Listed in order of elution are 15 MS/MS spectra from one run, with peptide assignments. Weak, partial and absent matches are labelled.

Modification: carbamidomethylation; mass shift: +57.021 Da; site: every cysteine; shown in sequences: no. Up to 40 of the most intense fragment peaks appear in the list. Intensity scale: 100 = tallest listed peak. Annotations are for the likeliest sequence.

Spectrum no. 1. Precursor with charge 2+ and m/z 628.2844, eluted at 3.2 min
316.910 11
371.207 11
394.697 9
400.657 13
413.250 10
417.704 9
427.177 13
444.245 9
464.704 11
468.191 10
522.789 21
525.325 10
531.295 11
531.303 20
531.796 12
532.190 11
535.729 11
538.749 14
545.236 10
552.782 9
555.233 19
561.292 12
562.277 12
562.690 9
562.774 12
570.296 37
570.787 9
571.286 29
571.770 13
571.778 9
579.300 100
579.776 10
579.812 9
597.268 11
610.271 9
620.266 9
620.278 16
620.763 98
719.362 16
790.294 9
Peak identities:
y6: 561.292
y8 +TG: 719.362
y11++ +PSS[Phospho]: 535.729
b9++: 427.177
b12++ +GQA: 555.233
y9-H3PO4++: 394.697
p-H3PO4++: 579.300
Candidate: KGPSS[Phospho]TGASGQAK
Probability correct: 0.70
Alternative assignments: KGPS[Phospho]STGASGQAK 0.25

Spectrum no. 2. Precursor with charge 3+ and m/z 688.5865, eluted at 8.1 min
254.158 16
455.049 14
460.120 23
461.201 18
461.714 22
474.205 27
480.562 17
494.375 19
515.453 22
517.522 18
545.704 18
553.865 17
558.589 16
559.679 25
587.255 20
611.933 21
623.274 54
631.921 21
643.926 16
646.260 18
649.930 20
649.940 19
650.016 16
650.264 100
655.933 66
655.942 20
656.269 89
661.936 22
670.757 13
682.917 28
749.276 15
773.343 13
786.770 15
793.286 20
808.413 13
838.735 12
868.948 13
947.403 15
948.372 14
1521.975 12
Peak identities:
y7: 773.343
y9 +SS: 947.403
y9++: 474.205
y11++ +PE: 587.255
y12++ +S[Phospho]: 670.757
b2 +RP: 254.158
b14++: 786.770
y14-NH3++: 749.276
b7-H3PO4: 793.286
p-H3PO4+++: 655.933
p-NH3+++: 682.917
p-H3PO4+++ isotope: 656.269
Candidate: RPES[Phospho]SSS[Phospho]PESSSGHTEDK
Probability correct: 0.35
Alternative assignments: RPESS[Phospho]SS[Phospho]PESSSGHTEDK 0.20; RPESSS[Phospho]S[Phospho]PESSSGHTEDK 0.20; RPESS[Phospho]S[Phospho]SPESSSGHTEDK 0.05; something unlisted 0.20

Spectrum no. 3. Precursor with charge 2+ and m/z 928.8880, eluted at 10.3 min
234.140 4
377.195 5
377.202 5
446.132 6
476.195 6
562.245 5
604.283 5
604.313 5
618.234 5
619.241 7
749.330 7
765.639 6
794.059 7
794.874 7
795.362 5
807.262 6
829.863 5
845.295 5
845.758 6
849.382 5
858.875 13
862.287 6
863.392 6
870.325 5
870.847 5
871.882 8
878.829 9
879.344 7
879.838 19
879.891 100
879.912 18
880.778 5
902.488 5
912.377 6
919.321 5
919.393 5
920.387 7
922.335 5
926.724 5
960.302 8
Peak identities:
y2 +SK: 234.140
y6: 604.283
b5: 476.195
b11-H2O++: 618.234
p-H3PO4++: 879.891
Candidate: TSGETTQTHT[Phospho]EPTGDSK
Probability correct: 0.30
Alternative assignments: TSGETTQT[Phospho]HTEPTGDSK 0.15; TSGETT[Phospho]QTHTEPTGDSK 0.05; something unlisted 0.50

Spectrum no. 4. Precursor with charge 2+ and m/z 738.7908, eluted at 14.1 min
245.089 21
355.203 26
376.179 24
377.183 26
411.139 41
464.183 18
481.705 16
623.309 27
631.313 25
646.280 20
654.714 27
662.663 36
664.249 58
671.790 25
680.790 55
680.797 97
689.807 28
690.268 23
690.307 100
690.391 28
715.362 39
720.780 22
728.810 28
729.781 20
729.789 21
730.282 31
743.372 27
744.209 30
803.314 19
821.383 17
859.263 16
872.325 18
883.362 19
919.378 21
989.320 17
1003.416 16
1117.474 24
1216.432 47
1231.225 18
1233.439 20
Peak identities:
y9: 1233.439
b3 +SRS[Phospho]: 411.139
y9-NH3: 1216.432
y10-H3PO4++: 646.280
b7-H2O: 803.314
p-H3PO4++: 689.807
p-H2O++: 729.789
p-NH3++: 730.282
Candidate: SRS[Phospho]TTAHS[Phospho]WQR
Probability correct: 0.35
Alternative assignments: S[Phospho]RSTTAHS[Phospho]WQR 0.15; SRSTT[Phospho]AHS[Phospho]WQR 0.15; SRST[Phospho]TAHS[Phospho]WQR 0.10; something unlisted 0.25

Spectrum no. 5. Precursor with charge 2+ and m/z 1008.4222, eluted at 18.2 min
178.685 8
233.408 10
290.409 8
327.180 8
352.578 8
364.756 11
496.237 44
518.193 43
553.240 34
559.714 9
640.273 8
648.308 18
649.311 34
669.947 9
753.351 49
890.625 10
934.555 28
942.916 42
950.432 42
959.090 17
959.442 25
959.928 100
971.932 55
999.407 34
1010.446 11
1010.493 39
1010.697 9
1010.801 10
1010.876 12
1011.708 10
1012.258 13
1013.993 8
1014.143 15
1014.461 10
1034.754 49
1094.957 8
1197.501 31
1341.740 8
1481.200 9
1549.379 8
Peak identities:
y4: 496.237
y6 +EQ: 753.351
b10: 959.442
b6-H2O: 553.240
p-H2O++: 999.407
Candidate: GSSQPNLSTSHS[Phospho]EQEYGK
Probability correct: 0.40
Alternative assignments: GSSQPNLSTS[Phospho]HSEQEYGK 0.10; something unlisted 0.50

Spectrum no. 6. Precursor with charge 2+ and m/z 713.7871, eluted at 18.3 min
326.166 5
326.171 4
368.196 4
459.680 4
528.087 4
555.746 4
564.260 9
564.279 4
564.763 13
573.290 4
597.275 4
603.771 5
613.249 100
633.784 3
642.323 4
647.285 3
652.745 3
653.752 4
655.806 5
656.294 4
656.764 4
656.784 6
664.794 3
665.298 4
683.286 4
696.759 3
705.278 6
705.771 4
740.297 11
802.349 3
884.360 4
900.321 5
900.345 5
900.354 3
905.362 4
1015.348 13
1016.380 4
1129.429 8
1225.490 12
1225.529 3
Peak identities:
y7: 740.297
y8 +C: 900.321
y9 +D: 1015.348
y11 +PL: 1225.490
y11++: 613.249
y12++ +S: 656.764
y7-H3PO4: 642.323
y8-H3PO4: 802.349
y11-H3PO4++: 564.260
b9-H2O: 884.360
p-H3PO4++: 664.794
p-NH3++: 705.278
internal PLD: 326.171
p-H3PO4++ isotope: 665.298
Candidate: NSPLDCGSAS[Phospho]PNK
Probability correct: 0.80
Alternative assignments: NSPLDCGS[Phospho]ASPNK 0.15

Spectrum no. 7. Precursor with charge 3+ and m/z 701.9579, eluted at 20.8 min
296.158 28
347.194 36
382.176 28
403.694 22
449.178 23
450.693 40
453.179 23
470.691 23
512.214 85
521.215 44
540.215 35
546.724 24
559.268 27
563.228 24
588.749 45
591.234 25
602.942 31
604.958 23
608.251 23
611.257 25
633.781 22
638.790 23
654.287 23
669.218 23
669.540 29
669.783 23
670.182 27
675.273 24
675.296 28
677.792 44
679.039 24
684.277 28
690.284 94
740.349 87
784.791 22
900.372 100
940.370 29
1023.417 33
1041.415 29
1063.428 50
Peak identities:
y3 +AEK: 347.194
y6 +YET: 740.349
y7 +C: 900.372
y7++: 450.693
y8 +Y: 1063.428
b4: 540.215
b8: 940.370
b8++: 470.691
b9 +T: 1041.415
b9++: 521.215
y5-H2O: 559.268
b9-H2O: 1023.417
b9-H2O++: 512.214
b11-H3PO4++: 633.781
Candidate: TTRT[Phospho]PDTSTYCYETAEK
Probability correct: 0.45
Alternative assignments: TT[Phospho]RTPDTSTYCYETAEK 0.25; T[Phospho]TRTPDTSTYCYETAEK 0.15; something unlisted 0.15

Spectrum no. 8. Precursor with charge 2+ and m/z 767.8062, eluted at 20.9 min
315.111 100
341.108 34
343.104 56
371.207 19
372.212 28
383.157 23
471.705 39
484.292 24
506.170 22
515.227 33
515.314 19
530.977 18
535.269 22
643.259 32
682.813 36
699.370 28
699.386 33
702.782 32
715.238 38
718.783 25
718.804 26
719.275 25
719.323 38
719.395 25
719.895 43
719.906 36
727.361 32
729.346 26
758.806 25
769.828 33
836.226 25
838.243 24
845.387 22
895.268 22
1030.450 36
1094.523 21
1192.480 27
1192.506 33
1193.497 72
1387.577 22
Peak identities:
y3 +SHK: 371.207
y4 +I: 484.292
y6 +SQ: 699.386
y7++ +Y[Phospho]: 471.705
y8++ +S: 515.227
y9 +Y: 1192.506
b2 +VY[Phospho]: 343.104
b3 +Y: 506.170
b5 +SY[Phospho]: 836.226
a2: 315.111
p-H3PO4++: 718.804
p-H2O++: 758.806
Candidate: VY[Phospho]YSY[Phospho]SQISHK
Probability correct: 0.70
Alternative assignments: VY[Phospho]YS[Phospho]YSQISHK 0.20; VY[Phospho]YSYS[Phospho]QISHK 0.05

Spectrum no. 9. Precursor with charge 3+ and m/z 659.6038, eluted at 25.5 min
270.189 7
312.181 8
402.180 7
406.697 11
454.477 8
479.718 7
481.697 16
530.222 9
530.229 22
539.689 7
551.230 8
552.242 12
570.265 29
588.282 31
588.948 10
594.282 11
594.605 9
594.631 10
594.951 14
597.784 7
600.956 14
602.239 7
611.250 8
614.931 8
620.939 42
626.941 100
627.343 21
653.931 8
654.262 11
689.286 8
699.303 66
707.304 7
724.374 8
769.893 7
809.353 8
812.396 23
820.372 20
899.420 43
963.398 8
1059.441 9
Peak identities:
y2 +HR: 312.181
y4 +EE: 570.265
y5 +E: 699.303
y6 +I: 812.396
y6++: 406.697
y7 +S: 899.420
y8 +C: 1059.441
y8++: 530.229
b2 +RL: 270.189
b4 +S[Phospho]N: 551.230
b8++: 539.689
y4-H2O: 552.242
b7-H3PO4: 820.372
p-H3PO4+++: 626.941
p-NH3+++: 653.931
p-NH3+++ isotope: 654.262
Candidate: RLS[Phospho]NS[Phospho]SLCSIEEEHR
Probability correct: 0.50
Alternative assignments: RLS[Phospho]NSS[Phospho]LCSIEEEHR 0.35; RLSNS[Phospho]S[Phospho]LCSIEEEHR 0.15

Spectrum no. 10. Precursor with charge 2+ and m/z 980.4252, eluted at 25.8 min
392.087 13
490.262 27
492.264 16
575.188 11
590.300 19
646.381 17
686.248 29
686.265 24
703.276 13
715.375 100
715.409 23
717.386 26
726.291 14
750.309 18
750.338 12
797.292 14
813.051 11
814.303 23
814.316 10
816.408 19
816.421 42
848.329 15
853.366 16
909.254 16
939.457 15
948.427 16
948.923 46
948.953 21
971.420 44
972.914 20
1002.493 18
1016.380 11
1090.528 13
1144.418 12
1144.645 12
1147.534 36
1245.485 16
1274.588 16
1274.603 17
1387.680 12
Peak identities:
y4: 490.262
y6 +PQ: 715.375
y7 +T: 816.421
y9 +GE: 1002.493
y12 +QGS: 1274.603
y13 +L: 1387.680
b5: 686.248
b6 +Q: 814.316
b10: 1144.418
b11 +T: 1245.485
b3-H2O: 392.087
b6-CH4SO: 750.309
b6-NH3: 797.292
p-CH4SO++: 948.427
p-H2O++: 971.420
Candidate: M[Oxidation]M[Oxidation]DYLQGSGETPQTDVR
Probability correct: 0.90
Alternative assignments: none found
Theoretical neutral mass: 1958.8350 Da | Mass error: +0.4 ppm | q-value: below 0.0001

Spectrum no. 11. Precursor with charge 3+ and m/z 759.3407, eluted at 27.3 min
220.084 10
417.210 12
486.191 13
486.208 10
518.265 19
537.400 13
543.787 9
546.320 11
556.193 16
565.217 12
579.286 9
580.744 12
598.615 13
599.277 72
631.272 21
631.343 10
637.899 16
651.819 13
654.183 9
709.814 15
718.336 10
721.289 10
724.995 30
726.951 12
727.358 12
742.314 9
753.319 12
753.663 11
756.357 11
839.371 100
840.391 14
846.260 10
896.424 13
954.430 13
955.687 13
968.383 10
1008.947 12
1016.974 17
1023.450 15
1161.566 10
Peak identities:
y6: 721.289
y11++: 580.744
y12++ +T: 631.272
y16++: 839.371
y19++ +QNL: 1016.974
b4: 486.191
b5 +L: 599.277
p-NH3+++: 753.663
internal PYGV: 417.210
Candidate: DQQNLPYGVTPASPSGHS[Phospho]QGR
Probability correct: 0.50
Alternative assignments: DQQNLPYGVTPAS[Phospho]PSGHSQGR 0.25; DQQNLPYGVTPASPS[Phospho]GHSQGR 0.15

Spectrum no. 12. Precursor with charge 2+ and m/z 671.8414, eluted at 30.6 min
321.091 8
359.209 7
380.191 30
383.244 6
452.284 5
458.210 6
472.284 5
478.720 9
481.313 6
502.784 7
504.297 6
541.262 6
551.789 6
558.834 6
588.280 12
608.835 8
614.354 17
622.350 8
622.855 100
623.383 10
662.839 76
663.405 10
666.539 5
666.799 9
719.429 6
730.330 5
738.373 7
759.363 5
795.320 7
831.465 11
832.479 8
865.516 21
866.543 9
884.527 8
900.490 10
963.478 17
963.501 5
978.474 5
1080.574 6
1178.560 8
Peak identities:
y6: 738.373
y8 +PQ: 963.501
b3 +ELH: 380.191
b7: 831.465
y8-H3PO4: 865.516
b5-NH3: 588.280
b8-H3PO4: 900.490
b10-H2O: 1178.560
p-H3PO4++: 622.855
p-H2O++: 662.839
internal PQLL: 452.284
Candidate: ELHPQLLS[Phospho]PTK
Probability correct: 0.80
Alternative assignments: ELHPQLLSPT[Phospho]K 0.10

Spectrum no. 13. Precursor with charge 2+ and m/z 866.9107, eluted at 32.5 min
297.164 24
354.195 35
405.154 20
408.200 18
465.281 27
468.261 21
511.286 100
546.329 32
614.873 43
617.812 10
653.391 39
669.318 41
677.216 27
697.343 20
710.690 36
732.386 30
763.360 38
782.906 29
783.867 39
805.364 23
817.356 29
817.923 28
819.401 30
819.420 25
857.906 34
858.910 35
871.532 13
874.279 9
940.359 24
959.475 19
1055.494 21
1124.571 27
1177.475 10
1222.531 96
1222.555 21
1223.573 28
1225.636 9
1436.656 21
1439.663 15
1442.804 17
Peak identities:
y8: 732.386
y12: 1222.531
y14 +TL: 1436.656
b5: 511.286
p-H3PO4++: 817.923
p-H2O++: 857.906
internal PS[Phospho]PEAD: 677.216
Candidate: APQTLPS[Phospho]PEADALAGSK
Probability correct: 0.90
Alternative assignments: none found
Theoretical neutral mass: 1731.8080 Da | Mass error: -0.7 ppm | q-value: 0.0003

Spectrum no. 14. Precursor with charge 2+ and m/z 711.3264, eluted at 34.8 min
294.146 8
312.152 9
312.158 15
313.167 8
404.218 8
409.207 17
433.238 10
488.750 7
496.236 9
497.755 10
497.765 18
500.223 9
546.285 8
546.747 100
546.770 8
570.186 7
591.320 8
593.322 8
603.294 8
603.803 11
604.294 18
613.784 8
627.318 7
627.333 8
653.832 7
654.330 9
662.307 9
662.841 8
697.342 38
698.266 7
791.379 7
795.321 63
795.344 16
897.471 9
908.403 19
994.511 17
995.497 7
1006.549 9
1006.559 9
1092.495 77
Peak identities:
y5: 698.266
y6 +P: 795.321
y7 +L: 908.403
y9 +PS: 1092.495
y9++: 546.747
y10++ +I: 603.294
b6: 627.333
y6-H3PO4: 697.342
y9-H3PO4: 994.511
b3-H2O: 312.158
b4-H2O: 409.207
b5-H2O: 496.236
Candidate: ESIPSLPQS[Phospho]PMR
Probability correct: 0.99
Alternative assignments: none found
Theoretical neutral mass: 1420.6422 Da | Mass error: -2.8 ppm | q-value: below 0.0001

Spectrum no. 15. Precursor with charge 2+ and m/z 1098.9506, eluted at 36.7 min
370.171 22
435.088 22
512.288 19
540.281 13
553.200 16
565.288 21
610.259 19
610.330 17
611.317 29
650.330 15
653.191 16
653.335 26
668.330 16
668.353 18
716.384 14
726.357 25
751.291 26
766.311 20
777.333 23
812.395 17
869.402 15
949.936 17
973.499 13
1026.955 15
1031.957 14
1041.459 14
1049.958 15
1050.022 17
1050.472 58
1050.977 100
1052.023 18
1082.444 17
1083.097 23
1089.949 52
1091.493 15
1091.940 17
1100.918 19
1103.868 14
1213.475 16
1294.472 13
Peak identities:
y5: 610.330
y8 +GSD: 869.402
b7: 766.311
b11: 1213.475
y18-NH3++: 949.936
b4-H3PO4: 370.171
b6-H3PO4: 540.281
b7-H3PO4: 668.330
p-H3PO4++: 1049.958
p-H2O++: 1089.949
Candidate: S[Phospho]NSVGIQDAFNDGSDSTFQK
Probability correct: 0.70
Alternative assignments: SNS[Phospho]VGIQDAFNDGSDSTFQK 0.20; something unlisted 0.10

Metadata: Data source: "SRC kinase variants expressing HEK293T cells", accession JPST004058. Taxon: Homo sapiens. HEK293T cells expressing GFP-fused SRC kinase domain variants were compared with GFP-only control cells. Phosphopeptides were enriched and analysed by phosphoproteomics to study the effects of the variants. Conditions of this sample: strain: HEK293T; material: cell lysate; extract: TiO2 phosphopeptide enrichment. Peptides were generated by digestion with trypsin.